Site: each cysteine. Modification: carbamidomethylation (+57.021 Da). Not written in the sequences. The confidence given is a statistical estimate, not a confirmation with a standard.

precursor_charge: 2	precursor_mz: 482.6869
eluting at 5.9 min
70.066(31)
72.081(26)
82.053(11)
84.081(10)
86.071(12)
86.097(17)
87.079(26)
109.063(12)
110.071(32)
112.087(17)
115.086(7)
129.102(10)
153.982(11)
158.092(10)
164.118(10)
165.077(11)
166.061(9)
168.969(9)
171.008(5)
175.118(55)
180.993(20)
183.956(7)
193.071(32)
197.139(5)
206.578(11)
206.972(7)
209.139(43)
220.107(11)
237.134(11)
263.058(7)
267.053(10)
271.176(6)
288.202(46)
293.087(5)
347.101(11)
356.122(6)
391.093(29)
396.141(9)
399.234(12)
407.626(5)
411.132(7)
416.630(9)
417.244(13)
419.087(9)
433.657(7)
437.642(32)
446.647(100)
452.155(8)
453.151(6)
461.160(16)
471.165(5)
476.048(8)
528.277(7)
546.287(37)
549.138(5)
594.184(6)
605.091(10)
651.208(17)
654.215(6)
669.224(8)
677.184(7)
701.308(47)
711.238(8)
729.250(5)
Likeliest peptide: VHEEEIR plus an iron(III) ion in place of three protons (+52.911 Da), site not determined
Probability: 90%
Species: Mus musculus
Fragment annotation: imm V at 72.08, imm L/I at 86.10, imm H at 110.07, imm R-NH3 at 112.09, y(1)-NH3 at 158.09, y(1) at 175.12, a(2) at 209.14, b(2) at 237.13, y(2)-NH3 at 271.18, y(2) at 288.20, a(3) at 391.09, y(3)-H2O at 399.23, y(3) at 417.24, b(3) at 419.09, y(4)-H2O at 528.28, y(4) at 546.29

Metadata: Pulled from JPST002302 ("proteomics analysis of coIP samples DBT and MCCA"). Organism: Mus musculus. The sample: genotype: wild type; treatment: anti-MCCA antibody pull-down. Proteolytic enzyme: trypsin. The mass spectrometer used was Q Exactive, with HCD as the fragmentation method.